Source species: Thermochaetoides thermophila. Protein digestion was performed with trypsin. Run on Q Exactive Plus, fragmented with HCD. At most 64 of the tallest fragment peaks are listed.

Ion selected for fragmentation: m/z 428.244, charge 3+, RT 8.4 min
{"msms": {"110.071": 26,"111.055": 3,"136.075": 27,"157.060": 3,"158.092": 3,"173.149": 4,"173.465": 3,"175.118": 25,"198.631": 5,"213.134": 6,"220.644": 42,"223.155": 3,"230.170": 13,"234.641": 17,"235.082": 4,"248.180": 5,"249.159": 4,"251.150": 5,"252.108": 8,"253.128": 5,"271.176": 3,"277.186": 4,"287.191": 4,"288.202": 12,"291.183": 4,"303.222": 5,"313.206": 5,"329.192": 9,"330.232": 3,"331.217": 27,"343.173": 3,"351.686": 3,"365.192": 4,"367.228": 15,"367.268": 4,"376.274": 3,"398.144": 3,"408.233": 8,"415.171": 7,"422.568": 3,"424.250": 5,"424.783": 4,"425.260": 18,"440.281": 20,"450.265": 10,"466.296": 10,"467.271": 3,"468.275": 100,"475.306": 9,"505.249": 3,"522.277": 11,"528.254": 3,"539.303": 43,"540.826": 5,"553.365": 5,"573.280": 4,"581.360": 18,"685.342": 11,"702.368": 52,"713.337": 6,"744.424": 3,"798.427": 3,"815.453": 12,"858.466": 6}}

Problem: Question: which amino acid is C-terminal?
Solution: Arginine (R).

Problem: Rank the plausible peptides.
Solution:
1. [TMT6plex]-THLYNHLR | 0.99

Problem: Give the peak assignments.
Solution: 110.071: H immonium, 136.075: Y immonium, 158.092: y1-NH3, 175.118: y1, 213.134: y3(2+), 223.155: int HL-CO, 230.170: intact tag, 234.641: b2(2+), 251.150: int HL, 252.108: int NH, 271.176: y2-NH3, 288.202: y2, 291.183: b3(2+), 303.222: a1, 331.217: b1, 343.173: y5-NH3(2+), 351.686: y5(2+), 365.192: int NHL, 408.233: y6(2+), 415.171: int YNH, 422.568: precursor-NH3(3+), 425.260: y3, 440.281: a2, 450.265: b2-H2O, 468.275: b2, 522.277: y4-NH3, 528.254: int HLYN, 539.303: y4, 553.365: a3, 581.360: b3, 685.342: y5-NH3, 702.368: y5, 744.424: b4, 798.427: y6-NH3, 815.453: y6, 858.466: b5

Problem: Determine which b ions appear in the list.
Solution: b1, b2, b3, b4 and b5.

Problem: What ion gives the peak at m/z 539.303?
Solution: The ion observed at m/z 539.303 is y4. It represents the last 4 residues (NHLR), charge 1+.